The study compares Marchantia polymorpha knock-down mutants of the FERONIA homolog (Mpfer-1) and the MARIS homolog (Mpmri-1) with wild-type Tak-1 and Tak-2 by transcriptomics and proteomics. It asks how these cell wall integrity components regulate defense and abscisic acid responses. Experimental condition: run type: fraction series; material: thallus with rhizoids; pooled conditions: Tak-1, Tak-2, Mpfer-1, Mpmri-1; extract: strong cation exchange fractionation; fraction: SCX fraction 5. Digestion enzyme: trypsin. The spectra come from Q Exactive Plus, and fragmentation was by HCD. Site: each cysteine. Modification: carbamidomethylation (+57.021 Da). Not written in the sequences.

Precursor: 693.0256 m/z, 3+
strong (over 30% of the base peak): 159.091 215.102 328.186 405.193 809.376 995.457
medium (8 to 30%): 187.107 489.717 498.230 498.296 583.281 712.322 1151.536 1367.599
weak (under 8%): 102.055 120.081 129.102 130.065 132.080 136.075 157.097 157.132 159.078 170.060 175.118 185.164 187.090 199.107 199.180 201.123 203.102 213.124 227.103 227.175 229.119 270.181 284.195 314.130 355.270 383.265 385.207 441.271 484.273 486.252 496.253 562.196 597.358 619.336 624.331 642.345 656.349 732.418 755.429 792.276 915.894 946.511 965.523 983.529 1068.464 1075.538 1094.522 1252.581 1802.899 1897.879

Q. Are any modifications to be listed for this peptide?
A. None.

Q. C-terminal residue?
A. Arginine, R.

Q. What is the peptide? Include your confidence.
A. DVIIGVLDTGVWPESASYR, 99%

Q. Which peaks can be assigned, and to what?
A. {"y7": 809.376, "Imm-W": 159.091, "y8": 995.457, "b2": 215.102, "y7^2+": 405.193, "b3": 328.186, "a2": 187.107, "y5": 583.281, "b5": 498.296, "y6": 712.322, "y12": 1367.599, "y10": 1151.536, "y8-17^2+": 489.717, "y8^2+": 498.230, "int. PE-28": 199.107, "y11": 1252.581, "b6": 597.358, "int. IGV": 270.181, "y1": 175.118, "int. GVLD": 385.207, "b4": 441.271, "int. PE": 227.103, "int. GV-28": 129.102, "int. II-28": 199.180, "b10-18": 965.523, "int. GV": 157.097, "y9": 1094.522, "int. TG": 159.078, "int. IIG": 284.195, "Imm-Y": 136.075, "int. LD": 229.119, "int. VIIG": 383.265, "b10": 983.529, "y4": 496.253, "int. II": 227.175, "int. LD-28": 201.123, "Imm-E": 102.055}

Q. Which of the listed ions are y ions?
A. y1, y4, y5, y6, y7, y8, y9, y10, y11 and y12.

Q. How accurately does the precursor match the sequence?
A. The error is +1.1 ppm, given a calculated m/z of 693.0249.